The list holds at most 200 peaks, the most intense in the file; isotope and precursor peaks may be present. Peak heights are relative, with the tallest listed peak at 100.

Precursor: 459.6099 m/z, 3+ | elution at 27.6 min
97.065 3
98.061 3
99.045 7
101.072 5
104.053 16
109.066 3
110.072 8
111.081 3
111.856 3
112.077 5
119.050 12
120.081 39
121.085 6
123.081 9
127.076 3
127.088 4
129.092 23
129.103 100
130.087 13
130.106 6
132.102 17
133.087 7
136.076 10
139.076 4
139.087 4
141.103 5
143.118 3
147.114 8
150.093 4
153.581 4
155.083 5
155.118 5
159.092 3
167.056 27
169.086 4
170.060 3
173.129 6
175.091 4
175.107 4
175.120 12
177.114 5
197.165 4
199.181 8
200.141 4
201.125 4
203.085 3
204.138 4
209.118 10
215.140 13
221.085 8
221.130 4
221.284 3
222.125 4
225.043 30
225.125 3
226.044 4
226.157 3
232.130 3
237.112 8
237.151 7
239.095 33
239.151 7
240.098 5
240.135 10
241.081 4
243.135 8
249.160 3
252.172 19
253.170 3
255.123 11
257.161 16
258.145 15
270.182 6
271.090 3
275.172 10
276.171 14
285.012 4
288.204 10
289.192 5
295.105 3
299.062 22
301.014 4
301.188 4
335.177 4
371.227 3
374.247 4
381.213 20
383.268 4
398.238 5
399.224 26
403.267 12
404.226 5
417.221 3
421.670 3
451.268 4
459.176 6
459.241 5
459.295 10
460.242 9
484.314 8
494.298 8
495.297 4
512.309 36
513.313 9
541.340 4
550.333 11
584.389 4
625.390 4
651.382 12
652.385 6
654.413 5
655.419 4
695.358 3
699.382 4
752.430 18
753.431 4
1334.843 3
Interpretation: [+27.9949]-LKEIITTFKQK (prob. 85%)
Modifications: formylation on the N-terminus
Chemical formula: C64H109N15O18
Theoretical neutral mass: 1375.8075 Da
Precursor error: +0.3 ppm
Intensity explained: 41%
Bonds covered: 9 of 10
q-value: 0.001
Residues whose order the peaks leave open: L1-K2
Identified fragments: imm(Q) (101.072); imm(F) (120.081); imm(F) 13C (121.085); y1-H2O (129.103); y1-NH3 (130.087); y1-H2O 13C (130.106); y1 (147.114); b2-H2O (252.172); y2-H2O (257.161); y2-NH3 (258.145); b2 (270.182); y2 (275.172); a3 (371.227); b3-H2O (381.213); b3 (399.224); y3 (403.267); a4 (484.314); b4-H2O (494.298); b4-H2O 13C (495.297); b4 (512.309); b4 13C (513.313); y4 (550.333); b5 (625.390); y5 (651.382); y5 13C (652.385); y6 (752.430); y6 13C (753.431)

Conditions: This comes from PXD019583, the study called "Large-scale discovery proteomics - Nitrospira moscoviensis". Taxonomy: Nitrospira moscoviensis. Sample conditions: strain: M-1; genome: NZ_CP011801.1; material: cells; medium: NOB mineral salts medium with nitrite; setting: membrane bioreactor, steady state; extract: membrane protein fraction (DDM solubilised). Proteolysis was carried out with trypsin. Instrument: Q Exactive.